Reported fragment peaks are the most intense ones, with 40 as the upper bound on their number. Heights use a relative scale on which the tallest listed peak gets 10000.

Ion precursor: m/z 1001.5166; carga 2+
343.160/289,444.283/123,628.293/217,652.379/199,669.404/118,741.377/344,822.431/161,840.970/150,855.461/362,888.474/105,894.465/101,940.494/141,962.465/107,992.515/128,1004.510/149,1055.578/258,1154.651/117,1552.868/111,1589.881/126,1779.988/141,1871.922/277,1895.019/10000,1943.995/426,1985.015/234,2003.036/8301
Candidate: none found
Observed mass: 2001.019 Da

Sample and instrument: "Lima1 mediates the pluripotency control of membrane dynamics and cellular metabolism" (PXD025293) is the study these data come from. Organism(s): Mus musculus. Sample details: treatment: proximity-dependent biotinylation of Lima1 interactors; extract: anti-biotin antibody enrichment of biotinylated peptides. Proteins were proteolysed with trypsin. MS/MS acquired on timsTOF Pro. The peak lists were processed by MaxQuant, which moves fragments of known charge to their 1+ m/z.